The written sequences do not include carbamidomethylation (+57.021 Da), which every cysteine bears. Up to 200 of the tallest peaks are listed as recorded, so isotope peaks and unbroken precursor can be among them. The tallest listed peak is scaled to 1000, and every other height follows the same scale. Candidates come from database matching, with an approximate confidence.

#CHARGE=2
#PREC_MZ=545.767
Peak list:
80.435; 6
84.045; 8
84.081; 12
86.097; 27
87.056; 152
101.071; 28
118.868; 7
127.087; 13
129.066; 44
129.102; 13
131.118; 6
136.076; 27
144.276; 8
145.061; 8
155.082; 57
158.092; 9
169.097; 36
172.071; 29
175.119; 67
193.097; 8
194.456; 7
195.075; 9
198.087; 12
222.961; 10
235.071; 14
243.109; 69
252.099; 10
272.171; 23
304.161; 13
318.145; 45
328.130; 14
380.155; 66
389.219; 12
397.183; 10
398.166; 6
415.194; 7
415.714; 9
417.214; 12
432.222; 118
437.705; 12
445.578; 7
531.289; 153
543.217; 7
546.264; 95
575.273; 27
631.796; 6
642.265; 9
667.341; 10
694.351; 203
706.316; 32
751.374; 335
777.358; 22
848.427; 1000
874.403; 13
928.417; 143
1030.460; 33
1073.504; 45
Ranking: {"AGNPGYVQER": "99%"}
Mods: none
Share of listed intensity explained: 78%
Bonds covered: 8 of 9
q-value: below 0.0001
Precursor neutral mass: 1089.519 Da
Order not shown by the fragments: A1-G2
Peak assignments:
m/z 848.427: y7
m/z 751.374: y6
m/z 694.351: y5
m/z 531.289: y4
m/z 87.056: immonium N
m/z 432.222: y3
m/z 243.109: b3
m/z 175.119: y1
m/z 380.155: b5-NH3
m/z 155.082: internal-PG
m/z 318.145: internal-PGY
m/z 129.066: b2
m/z 172.071: internal-GN
m/z 101.071: a2
m/z 136.076: immonium Y
m/z 304.161: y2
m/z 127.087: internal-PG-CO
m/z 417.214: internal-PGYV
m/z 397.183: b5
m/z 158.092: y1-NH3
m/z 415.714: y7-H2O++
m/z 84.045: immonium E-H2O
m/z 415.194: y3-NH3
m/z 543.217: b6-NH3

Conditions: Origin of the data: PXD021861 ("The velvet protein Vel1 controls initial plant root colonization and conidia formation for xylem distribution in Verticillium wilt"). This one is from Verticillium dahliae JR2. The sample: strain: JR2; material: mycelium; medium: potato dextrose medium; time: 72 h growth; extract: GFP-Trap affinity pull-down. Protease: trypsin. Tandem mass spectra were obtained on Q Exactive HF. Processing: isotope clusters collapsed and converted to charge 1; other peaks left as measured.